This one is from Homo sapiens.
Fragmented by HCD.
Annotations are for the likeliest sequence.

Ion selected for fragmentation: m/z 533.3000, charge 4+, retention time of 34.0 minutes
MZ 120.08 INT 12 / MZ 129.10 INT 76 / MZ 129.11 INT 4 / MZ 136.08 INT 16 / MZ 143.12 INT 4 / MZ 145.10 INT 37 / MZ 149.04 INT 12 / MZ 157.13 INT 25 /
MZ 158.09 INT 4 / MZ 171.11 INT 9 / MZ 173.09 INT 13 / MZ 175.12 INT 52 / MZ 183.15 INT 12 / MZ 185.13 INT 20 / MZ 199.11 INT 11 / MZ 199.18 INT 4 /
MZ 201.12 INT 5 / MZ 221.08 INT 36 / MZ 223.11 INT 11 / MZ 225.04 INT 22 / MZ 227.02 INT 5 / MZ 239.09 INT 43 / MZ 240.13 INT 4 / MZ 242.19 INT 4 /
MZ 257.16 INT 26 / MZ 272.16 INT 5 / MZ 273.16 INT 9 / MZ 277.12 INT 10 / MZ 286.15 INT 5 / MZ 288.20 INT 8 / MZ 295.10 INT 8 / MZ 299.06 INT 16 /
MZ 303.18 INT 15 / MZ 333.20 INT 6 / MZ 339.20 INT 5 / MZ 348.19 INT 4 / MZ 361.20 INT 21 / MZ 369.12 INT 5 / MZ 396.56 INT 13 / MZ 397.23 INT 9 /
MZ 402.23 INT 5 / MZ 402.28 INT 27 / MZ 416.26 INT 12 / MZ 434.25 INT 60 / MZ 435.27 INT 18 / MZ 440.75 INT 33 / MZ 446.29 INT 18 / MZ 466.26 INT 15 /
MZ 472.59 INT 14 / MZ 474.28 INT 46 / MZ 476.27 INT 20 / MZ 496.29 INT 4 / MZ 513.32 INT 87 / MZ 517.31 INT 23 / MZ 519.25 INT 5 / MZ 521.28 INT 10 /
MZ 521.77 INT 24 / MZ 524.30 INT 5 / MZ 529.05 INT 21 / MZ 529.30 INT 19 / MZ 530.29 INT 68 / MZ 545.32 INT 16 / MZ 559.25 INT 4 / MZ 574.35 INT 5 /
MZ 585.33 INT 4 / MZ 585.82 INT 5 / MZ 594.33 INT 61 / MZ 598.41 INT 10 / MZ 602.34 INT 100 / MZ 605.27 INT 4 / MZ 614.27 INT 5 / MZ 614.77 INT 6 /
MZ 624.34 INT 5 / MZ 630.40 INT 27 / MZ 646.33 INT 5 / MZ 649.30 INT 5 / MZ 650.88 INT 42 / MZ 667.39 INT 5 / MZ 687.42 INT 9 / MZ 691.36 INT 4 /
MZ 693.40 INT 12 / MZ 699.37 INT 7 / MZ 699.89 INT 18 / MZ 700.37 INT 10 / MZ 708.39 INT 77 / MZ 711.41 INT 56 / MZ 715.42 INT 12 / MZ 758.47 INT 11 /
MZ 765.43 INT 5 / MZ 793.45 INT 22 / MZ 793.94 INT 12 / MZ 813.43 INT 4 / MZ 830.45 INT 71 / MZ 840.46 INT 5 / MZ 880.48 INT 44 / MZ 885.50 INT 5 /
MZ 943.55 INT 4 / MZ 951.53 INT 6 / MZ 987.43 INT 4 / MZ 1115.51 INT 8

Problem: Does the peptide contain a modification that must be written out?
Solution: No.

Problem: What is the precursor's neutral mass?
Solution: First m/z − 1.00728, then × 4: 2129.171 Da.

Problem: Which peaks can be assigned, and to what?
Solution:
mz,ion
175.12,y_1
519.25,y_4
402.23,y_6(2+)
466.26,y_7(2+)
530.29,y_8(2+)
594.33,y_9(2+)
396.56,y_9(3+)
650.88,y_10(2+)
434.25,y_10(3+)
708.39,y_11(2+)
472.59,y_11(3+)
529.30,y_13(3+)
885.50,y_15(2+)
361.20,b_3
474.28,b_4
545.32,b_5
273.16,b_5(2+)
602.34,b_6
715.42,b_7
830.45,b_8
158.09,y_1-17
521.28,y_8-18(2+)
521.77,y_8-17(2+)
585.33,y_9-18(2+)
585.82,y_9-17(2+)
813.43,b_8-17
129.11,a_1
333.20,a_3
446.29,a_4
574.35,a_6
529.05,p-17(4+)
143.12,internal-GI-28
157.13,internal-IA-28
171.11,internal-GI
185.13,internal-IA
242.19,internal-LK
257.16,internal-KQ
513.32,internal-KQQK
120.08,immonium F

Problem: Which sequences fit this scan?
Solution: RGFIAGIDLKQQKREQSR
Probability: 0.99
Also possible: none